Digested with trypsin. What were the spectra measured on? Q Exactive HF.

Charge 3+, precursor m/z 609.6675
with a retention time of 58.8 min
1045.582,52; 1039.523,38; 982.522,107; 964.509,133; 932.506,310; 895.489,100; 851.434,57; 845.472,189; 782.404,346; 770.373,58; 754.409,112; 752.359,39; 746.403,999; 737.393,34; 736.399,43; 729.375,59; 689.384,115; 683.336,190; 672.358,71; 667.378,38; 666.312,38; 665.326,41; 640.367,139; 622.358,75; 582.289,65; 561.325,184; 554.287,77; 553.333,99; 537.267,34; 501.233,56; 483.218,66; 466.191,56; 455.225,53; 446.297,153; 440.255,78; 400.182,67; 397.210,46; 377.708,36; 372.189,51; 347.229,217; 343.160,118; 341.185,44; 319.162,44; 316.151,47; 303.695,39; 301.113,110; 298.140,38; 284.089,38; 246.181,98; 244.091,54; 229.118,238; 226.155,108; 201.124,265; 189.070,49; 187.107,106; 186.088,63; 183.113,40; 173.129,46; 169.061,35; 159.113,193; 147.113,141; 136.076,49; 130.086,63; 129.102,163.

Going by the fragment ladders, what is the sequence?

Precursor m/z 609.6675, charge 3+, neutral mass 1825.981 Da.

y ladder (C-terminus first), start = water + proton (19.018):
y1 147.113: +128.095 = K
y2 246.181: +99.068 = V
y3 347.229: +101.048 = T
y4 446.297: +99.068 = V
y5 561.325: +115.028 = D
y6 689.384: +128.059 = Q
y7 746.403: +57.019 = G
y8 845.472: +99.069 = V
y9 932.506: +87.034 = S
y10 1045.582: +113.076 = L/I
Subtracting the last y ion from MH+: 781.41 = unidentified residues

The b ladder begins at 1.007 (a proton) and is read from the N-terminus:
b2 229.118: +228.111 = a gap that may be D + L/I, or E + V, or M + P (this step gives no order)
b3 343.160: +114.042 = N
b ion 683.336: +340.176 = unidentified residues
b ion 782.404: +99.068 = V
b ion 895.489: +113.085 = L/I
b ion 982.522: +87.033 = S

What the steps support is [228.111 Da]N[340.176 Da]VLSVGQDVTVK; they leave the rest open. Leu and Ile weigh the same, so both are written L.

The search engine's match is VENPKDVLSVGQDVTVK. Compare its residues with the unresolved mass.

VE weighs 228.111, for the gap of 228.111.
PKD weighs 340.175, for the gap of 340.176.
Calculated mass 1825.979 Da; observed 1825.981 Da.

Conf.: 99%
Peak assignments: 129.102 y1-18 | 130.086 y1-17 | 147.113 y1 | 159.113 internal-SV-28 | 186.088 internal-GQ | 187.107 internal-SV | 201.124 a2 | 226.155 internal-PK | 229.118 b2 | 244.091 internal-EN | 246.181 y2 | 298.140 internal-DVT-18 | 301.113 internal-GQD | 316.151 internal-DVT | 343.160 b3 | 347.229 y3 | 372.189 internal-SVGQ | 400.182 internal-VGQD | 446.297 y4 | 455.225 internal-NPKD | 553.333 internal-PKDVL | 561.325 y5 | 640.367 internal-PKDVLS | 665.326 b6-18 | 666.312 b6-17 | 672.358 y6-17 | 683.336 b6 | 689.384 y6 | 729.375 y7-17 | 746.403 y7 | 754.409 a7 | 782.404 b7 | 845.472 y8 | 895.489 b8 | 932.506 y9 | 964.509 b9-18 | 982.522 b9 | 1045.582 y10